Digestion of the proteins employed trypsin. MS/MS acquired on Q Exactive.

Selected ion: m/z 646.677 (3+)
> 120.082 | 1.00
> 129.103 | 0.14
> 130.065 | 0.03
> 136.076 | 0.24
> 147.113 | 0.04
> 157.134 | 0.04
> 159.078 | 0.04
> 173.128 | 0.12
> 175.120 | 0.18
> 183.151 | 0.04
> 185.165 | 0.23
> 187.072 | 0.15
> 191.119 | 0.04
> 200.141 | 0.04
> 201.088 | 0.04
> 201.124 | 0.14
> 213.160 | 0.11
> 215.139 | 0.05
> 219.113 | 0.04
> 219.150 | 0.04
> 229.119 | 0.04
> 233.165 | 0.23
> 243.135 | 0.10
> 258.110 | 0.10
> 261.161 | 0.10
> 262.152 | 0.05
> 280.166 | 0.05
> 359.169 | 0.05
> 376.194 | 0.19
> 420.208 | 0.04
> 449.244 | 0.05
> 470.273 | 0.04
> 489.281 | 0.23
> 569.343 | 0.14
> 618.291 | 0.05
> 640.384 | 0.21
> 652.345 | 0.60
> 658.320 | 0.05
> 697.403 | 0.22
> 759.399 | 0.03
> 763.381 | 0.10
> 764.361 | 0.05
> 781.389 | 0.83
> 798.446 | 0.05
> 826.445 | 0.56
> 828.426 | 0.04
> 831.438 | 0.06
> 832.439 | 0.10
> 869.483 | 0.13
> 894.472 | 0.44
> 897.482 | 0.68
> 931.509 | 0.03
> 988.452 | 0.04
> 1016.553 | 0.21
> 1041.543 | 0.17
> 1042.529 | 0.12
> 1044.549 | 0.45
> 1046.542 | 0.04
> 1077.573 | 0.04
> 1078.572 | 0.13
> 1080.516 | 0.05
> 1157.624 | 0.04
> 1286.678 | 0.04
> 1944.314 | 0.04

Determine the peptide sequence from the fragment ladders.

The precursor at m/z 646.677 with charge 3+ has a neutral mass of 1937.009 Da.

Reading the y ions from the C-terminus, with water plus a proton (19.018) as the start:
y1 175.120: +156.102 = R
y2 262.152: +87.032 = S
y3 376.194: +114.042 = N
y4 489.281: +113.087 = L/I
y5 652.345: +163.064 = Y
y6 781.389: +129.044 = E
y7 894.472: +113.083 = L/I
y8 1041.543: +147.071 = F
MH+ minus the last y ion: 896.47 = an open gap

b series, reading in from the N-terminus, initial value a proton (1.007):
b 470.273: +469.266 = an open gap
b 569.343: +99.070 = V
b 640.384: +71.041 = A
b 697.403: +57.019 = G
b 826.445: +129.042 = E
b 897.482: +71.037 = A
b 1044.549: +147.067 = F
b 1157.624: +113.075 = L/I
b 1286.678: +129.054 = E

Together the steps give {469.266}VAGEAFLEYLNSR, with each open stretch written as its mass. I and L are not distinguished.

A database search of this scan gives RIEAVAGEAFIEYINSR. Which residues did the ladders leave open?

Gap 469.266 -> RIEA (469.265)
Total: 1937.001 Da calculated, 1937.009 Da from the precursor.

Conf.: very high, 99%
Labelled peaks: imm(F) at 120.08 | imm(Y) at 136.08 | int. GE-28 at 159.08 | y1 at 175.12 | int. GE at 187.07 | b3-18^2+ at 191.12 | int. EA at 201.09 | int. IE-28 at 215.14 | int. AF at 219.11 | int. FI-28 at 233.17 | int. IE at 243.14 | int. AGE at 258.11 | int. FI at 261.16 | y2 at 262.15 | y3-17 at 359.17 | y3 at 376.19 | b9^2+ at 449.24 | b4 at 470.27 | y4 at 489.28 | b5 at 569.34 | b6 at 640.38 | y5 at 652.35 | b7 at 697.40 | y6-18 at 763.38 | y6-17 at 764.36 | y6 at 781.39 | a8 at 798.45 | b8 at 826.45 | a9 at 869.48 | y7 at 894.47 | b9 at 897.48 | a10 at 1016.55 | y8 at 1041.54 | b10 at 1044.55 | b11 at 1157.62 | b12 at 1286.68